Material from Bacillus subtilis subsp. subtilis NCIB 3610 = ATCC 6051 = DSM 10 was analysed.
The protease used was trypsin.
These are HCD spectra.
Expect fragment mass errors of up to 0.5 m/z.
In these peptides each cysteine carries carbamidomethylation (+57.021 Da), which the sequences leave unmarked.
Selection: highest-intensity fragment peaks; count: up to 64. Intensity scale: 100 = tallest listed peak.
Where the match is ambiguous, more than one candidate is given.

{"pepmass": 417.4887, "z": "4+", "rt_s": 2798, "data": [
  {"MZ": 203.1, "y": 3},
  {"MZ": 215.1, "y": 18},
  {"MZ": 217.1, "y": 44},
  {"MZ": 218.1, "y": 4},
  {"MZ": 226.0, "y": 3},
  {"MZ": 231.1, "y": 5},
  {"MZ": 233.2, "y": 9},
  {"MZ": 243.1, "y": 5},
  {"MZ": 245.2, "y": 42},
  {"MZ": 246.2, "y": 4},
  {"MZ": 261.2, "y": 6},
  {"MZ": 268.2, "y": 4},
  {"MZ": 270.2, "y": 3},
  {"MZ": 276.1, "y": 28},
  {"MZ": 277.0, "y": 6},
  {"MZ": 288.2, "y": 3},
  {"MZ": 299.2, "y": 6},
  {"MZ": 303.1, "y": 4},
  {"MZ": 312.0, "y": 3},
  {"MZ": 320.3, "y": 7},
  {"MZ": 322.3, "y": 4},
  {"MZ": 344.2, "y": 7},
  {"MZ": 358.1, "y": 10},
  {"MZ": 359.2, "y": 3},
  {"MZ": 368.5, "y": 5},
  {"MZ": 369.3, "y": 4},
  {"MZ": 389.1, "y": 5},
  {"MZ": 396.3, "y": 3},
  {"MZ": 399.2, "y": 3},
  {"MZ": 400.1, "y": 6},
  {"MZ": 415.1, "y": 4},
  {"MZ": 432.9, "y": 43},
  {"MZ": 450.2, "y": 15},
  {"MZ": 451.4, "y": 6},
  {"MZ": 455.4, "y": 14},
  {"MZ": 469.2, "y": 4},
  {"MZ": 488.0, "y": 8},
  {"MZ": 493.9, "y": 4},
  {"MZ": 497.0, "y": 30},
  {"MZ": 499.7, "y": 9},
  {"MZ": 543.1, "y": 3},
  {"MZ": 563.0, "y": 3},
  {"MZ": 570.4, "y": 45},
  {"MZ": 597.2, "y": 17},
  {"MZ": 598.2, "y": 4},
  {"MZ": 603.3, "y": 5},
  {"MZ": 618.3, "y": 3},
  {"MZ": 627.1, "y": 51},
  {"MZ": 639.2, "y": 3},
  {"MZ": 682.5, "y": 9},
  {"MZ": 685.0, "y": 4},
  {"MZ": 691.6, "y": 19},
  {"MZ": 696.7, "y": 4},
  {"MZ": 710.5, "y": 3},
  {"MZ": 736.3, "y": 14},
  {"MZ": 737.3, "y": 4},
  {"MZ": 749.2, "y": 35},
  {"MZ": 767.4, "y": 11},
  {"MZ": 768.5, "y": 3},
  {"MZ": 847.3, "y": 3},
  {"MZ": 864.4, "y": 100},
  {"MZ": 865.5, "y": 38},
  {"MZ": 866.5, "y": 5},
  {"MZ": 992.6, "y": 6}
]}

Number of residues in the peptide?
14 amino acid residues.

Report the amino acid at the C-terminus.
Lysine, K.

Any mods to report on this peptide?
None.

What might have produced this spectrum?
AVDEIFKPGLFFRK
How sure: 99%

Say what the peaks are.
y2 at 303.1; y3 at 450.2; y4 at 597.2; y5 at 710.5; y6 at 767.4; y7 at 864.4; y7^2 at 432.9; y8 at 992.6; y8^2 at 497.0; y9^2 at 570.4; y10^2 at 627.1; y11^2 at 691.6; y12^2 at 749.2; y12^3 at 499.7; b4 at 415.1; y3 M+1 at 451.4; y4 M+1 at 598.2; y6 M+1 at 768.5; y7 M+1 at 865.5

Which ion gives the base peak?
What appears at m/z 864.4 is y7, namely the last 7 residues (PGLFFRK), charge 1+.

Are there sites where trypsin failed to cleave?
Missed after R13; count 1.